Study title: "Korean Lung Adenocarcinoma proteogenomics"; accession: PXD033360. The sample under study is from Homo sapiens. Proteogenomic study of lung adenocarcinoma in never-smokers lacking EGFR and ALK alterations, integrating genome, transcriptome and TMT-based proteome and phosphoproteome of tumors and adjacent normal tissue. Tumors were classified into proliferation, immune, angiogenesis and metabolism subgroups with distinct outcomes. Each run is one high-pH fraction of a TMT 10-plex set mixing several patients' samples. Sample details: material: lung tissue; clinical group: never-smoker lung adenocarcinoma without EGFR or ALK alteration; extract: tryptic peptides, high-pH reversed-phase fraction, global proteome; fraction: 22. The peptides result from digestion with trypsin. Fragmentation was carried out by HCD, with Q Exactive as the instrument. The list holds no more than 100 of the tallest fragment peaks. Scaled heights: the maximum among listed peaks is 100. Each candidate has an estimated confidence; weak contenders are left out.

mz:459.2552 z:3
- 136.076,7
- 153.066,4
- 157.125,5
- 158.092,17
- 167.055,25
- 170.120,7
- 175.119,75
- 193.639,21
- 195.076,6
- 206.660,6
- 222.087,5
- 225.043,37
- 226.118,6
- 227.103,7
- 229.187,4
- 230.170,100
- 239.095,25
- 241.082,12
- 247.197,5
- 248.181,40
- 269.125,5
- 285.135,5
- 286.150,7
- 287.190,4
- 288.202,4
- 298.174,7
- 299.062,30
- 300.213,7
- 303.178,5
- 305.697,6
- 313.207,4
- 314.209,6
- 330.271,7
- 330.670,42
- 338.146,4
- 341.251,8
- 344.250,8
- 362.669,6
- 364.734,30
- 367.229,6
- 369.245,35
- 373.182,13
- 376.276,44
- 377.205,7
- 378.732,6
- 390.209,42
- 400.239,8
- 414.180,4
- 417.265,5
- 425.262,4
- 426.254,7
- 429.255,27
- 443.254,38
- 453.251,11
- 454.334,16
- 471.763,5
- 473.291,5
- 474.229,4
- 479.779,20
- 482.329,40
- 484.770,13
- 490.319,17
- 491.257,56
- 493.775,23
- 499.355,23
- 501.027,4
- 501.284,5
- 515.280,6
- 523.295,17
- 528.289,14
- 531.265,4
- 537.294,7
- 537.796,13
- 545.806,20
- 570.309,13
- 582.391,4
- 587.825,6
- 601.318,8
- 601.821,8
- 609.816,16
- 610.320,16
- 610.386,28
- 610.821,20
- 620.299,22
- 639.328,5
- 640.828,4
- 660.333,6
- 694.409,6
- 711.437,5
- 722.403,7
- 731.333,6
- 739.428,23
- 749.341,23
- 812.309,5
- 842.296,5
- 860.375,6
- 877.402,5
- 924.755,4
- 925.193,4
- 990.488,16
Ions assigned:
| m/z | ion |
|---|---|
| 230.170 | cleaved tag |
| 175.119 | y1 |
| 491.257 | y4 |
| 390.209 | y3 |
| 482.329 | b2-NH3 |
| 443.254 | b5++ |
| 610.386 | b3-NH3 |
| 493.775 | b6++ |
| 739.428 | b4-NH3 |
| 499.355 | b2 |
| 749.341 | y6 |
| 620.299 | y5 |
| 193.639 | b1++ |
| 158.092 | y1-NH3 |
| 990.488 | y8 |
| 528.289 | b7-H2O++ |
| 484.770 | b6-H2O++ |
| 373.182 | y3-NH3 |
| 453.251 | precursor-H2O+++ |
| 601.821 | b8++ isotope |
| 601.318 | b8++ |
| 537.294 | b7++ |
| 286.150 | y2-NH3 |
| 731.333 | y6-H2O |
| 305.697 | b3-NH3++ |
| 378.732 | b4++ |
| 860.375 | y7-NH3 |
| 314.209 | b3++ |
| 877.402 | y7 |
| 303.178 | y2 |
| 474.229 | y4-NH3 |
Sequence: [TMT6plex]-RLQEETSQR
Assignment confidence: very strong, 99%
Also possible: -
Mods: a TMT 6/10/11-plex tag on the N-terminus
Chemical formula: C53[13C]4H99N18[15N]O20
Mass error: +1.4 ppm
Intensity explained: 46%
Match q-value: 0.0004
From protein: Pleckstrin homology-like domain family B member 2 (PHLDB2, Q86SQ0)
Species: Homo sapiens
Observed mass: 1374.744 Da